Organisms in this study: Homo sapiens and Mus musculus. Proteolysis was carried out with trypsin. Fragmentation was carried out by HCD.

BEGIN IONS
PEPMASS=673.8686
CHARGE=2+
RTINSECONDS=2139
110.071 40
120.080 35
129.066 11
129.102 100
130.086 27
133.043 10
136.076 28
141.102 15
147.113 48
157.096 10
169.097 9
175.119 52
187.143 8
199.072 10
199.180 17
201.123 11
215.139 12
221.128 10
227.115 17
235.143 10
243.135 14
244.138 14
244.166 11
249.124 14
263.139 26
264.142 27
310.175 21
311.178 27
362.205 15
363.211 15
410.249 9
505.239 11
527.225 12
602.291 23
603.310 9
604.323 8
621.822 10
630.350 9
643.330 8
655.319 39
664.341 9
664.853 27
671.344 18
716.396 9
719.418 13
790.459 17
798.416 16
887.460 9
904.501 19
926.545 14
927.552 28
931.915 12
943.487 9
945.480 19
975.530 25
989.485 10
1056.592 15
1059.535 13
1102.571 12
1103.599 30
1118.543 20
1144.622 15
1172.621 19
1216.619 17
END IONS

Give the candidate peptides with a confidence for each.
- SRQANAGLFNLR 99%

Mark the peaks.
175.119 y1
120.080 immonium F
1103.599 y10
664.853 precursor-H2O^2
975.530 y9
904.501 y8
1172.621 b11
945.480 b9
227.115 b2-NH3
790.459 y7
798.416 b8
1144.622 a11
244.138 b2
719.418 y6
1059.535 b10
630.350 y11^2
887.460 y8-NH3